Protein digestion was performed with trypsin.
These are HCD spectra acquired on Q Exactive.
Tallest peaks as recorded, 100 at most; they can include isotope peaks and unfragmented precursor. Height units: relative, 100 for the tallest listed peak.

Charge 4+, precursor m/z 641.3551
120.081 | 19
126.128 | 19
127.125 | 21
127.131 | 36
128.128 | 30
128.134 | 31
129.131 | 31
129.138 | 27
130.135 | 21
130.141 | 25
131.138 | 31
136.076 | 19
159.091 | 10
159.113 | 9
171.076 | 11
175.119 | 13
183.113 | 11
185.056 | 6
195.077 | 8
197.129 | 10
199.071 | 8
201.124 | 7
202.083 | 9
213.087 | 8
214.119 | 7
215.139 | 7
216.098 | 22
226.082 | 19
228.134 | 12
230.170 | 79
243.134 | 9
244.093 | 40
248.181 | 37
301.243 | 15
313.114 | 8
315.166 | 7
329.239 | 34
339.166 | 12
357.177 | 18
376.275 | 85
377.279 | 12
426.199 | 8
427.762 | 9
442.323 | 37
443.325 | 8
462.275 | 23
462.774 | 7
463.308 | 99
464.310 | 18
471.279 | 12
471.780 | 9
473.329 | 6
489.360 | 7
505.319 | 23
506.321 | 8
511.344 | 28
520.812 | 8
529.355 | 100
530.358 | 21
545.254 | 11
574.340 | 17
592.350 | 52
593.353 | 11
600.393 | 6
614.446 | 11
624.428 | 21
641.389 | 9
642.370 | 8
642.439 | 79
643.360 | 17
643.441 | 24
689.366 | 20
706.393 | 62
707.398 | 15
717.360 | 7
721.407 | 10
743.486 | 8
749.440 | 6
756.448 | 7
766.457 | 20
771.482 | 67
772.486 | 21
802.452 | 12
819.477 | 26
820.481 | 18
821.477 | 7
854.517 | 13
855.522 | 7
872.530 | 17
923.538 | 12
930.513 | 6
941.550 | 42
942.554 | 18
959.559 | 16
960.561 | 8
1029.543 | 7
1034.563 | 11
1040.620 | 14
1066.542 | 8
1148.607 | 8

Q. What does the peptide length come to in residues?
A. 19 amino acid residues.

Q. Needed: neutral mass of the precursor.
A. 2561.391 Da, the result of (m/z minus 1.00728) times 4.

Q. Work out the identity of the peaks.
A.
126.13	reporter
127.13	reporter
127.13	reporter
128.13	reporter
128.13	reporter
129.13	reporter
129.14	reporter
130.14	reporter
130.14	reporter
131.14	reporter
183.11	internal-LS-H2O
201.12	internal-LS
202.08	internal-NS
214.12	internal-VN
215.14	internal-LE-CO
216.10	internal-SQ
226.08	internal-NE-H2O
228.13	internal-LN
230.17	cleaved tag
243.13	internal-LE
244.09	internal-NE
301.24	a1+
315.17	internal-LNS
329.24	b1+
339.17	internal-NEL-H2O
357.18	internal-NEL
376.28	y1+
377.28	y1+ isotope
442.32	b2+
443.33	b2+ isotope
463.31	y2+
464.31	y2+ isotope
511.34	b3-H2O+
529.36	b3+
530.36	b3+ isotope
574.34	y3-H2O+
592.35	y3+
593.35	y3+ isotope
624.43	b4-H2O+
689.37	y4-NH3+
706.39	y4+
707.40	y4+ isotope
743.49	a5+
771.48	b5+
772.49	b5+ isotope
802.45	y5-NH3+
819.48	y5+
820.48	y5+ isotope
821.48	y5+ 2nd isotope
854.52	b6-H2O+
855.52	b6-H2O+ isotope
872.53	b6+
930.51	y6-NH3+
941.55	b7-H2O+
942.55	b7-H2O+ isotope
959.56	b7+
960.56	b7+ isotope
1034.56	y7+
1040.62	b8-H2O+
1148.61	y8+

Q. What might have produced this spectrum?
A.
#1 (+229.16)-VLSLETSVNELNSQLNESK(+229.16) (0.99)

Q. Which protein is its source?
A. Early endosome antigen 1 (EEA1, Q15075), residues 616 to 634.

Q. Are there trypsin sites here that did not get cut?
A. Missed cleavages: none.

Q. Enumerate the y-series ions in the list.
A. y1, y2, y3, y4, y5, y7 and y8.